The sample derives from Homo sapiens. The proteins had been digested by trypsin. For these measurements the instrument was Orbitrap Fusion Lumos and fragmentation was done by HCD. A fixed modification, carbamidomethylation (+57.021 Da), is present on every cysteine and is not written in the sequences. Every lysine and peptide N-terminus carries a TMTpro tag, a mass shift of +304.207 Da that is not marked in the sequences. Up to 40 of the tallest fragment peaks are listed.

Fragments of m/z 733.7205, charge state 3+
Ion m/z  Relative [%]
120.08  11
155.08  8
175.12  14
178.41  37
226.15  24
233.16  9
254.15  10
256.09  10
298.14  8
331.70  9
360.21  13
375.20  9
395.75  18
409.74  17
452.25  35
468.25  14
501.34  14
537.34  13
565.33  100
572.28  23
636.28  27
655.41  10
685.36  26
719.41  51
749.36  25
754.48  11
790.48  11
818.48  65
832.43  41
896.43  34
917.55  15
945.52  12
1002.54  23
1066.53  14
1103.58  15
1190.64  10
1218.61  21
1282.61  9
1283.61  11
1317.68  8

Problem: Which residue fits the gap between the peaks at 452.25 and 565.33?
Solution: A gap of 113.08 fits leucine or isoleucine (L/I), residue mass 113.08.

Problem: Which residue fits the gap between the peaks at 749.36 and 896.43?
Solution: Observed 147.07, residue mass 147.07, matched to phenylalanine (F).

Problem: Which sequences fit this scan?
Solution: M(+15.99)IPGVVDTGLFINM(+15.99)AER - 99%

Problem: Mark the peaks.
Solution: 120.08 [imm. F], 155.08 [int(PG)], 175.12 [y1], 254.15 [int(PGV)], 375.20 [y3], 452.25 [b1], 468.25 [int(PGVVD)], 501.34 [b2-64], 537.34 [a2], 565.33 [b2], 572.28 [y5-64], 636.28 [y5], 655.41 [b4-64], 685.36 [y6-64], 719.41 [b4], 749.36 [y6], 754.48 [b5-64], 790.48 [a5], 818.48 [b5], 832.43 [y7-64], 896.43 [y7], 917.55 [b6], 945.52 [y8-64], 1002.54 [y9-64], 1066.53 [y9], 1103.58 [y10-64], 1190.64 [b9], 1218.61 [y11-64], 1282.61 [y11], 1283.61 [y11+i], 1317.68 [y12-64]

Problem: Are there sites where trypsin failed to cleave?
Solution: Zero.

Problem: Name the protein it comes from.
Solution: Ribose-5-phosphate isomerase (RPIA, P49247), residues 277 to 293.

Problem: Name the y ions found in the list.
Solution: y1, y3, y5, y6, y7, y9 and y11.